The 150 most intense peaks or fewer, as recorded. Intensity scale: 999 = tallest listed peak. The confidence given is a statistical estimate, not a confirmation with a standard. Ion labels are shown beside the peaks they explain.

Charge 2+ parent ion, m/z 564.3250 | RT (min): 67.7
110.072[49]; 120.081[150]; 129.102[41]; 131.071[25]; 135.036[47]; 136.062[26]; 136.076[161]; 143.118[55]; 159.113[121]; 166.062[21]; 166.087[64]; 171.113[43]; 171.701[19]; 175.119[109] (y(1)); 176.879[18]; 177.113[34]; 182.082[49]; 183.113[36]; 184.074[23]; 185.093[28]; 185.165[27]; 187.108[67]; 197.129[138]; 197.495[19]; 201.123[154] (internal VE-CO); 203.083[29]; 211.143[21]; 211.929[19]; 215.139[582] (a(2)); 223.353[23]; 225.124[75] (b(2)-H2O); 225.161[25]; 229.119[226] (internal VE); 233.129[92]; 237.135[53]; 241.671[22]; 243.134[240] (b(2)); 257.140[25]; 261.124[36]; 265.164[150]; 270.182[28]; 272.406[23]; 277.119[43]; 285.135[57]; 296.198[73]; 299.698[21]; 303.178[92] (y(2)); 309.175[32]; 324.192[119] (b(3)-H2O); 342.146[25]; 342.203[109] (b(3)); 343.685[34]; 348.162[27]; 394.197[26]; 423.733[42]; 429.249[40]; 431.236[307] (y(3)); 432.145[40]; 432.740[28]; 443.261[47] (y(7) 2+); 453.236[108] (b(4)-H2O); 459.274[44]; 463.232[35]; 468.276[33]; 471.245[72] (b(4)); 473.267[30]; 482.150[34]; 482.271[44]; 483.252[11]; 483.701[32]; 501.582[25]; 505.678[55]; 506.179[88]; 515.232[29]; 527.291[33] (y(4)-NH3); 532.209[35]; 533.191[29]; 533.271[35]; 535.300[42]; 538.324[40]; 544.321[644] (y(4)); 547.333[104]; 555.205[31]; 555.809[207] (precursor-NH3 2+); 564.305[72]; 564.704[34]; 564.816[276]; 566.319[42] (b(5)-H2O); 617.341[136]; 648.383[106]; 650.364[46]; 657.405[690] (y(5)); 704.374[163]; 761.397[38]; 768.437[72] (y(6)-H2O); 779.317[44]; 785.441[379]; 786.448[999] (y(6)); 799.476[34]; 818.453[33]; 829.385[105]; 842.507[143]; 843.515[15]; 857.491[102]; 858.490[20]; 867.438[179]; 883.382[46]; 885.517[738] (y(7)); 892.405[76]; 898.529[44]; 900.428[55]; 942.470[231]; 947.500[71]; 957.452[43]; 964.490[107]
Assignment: ELVEIIQQR [confident, 99%]
Mods: none
Error: +0.7 ppm
Matched intensity: 50%
Bond coverage: 7 of 8
Neutral mass: 1126.635 Da
Order not fixed by the main ion series: E1-L2
Apparently also in the isolation window: ETIHIRGGVF, 2+, precursor 564.81. Ions: y(1) 166.09, y(5) 535.30, y(6) 648.38, y(7) 785.44, y(8) 898.53

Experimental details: Material from Homo sapiens was analysed. Recorded for this sample: material: primary tumor tissue (colon); clinical group: colorectal adenocarcinoma; extract: HLA class I peptides (W6/32 immunoprecipitation). The peptides were measured without protease digestion. Acquisition instrument: Orbitrap Ascend.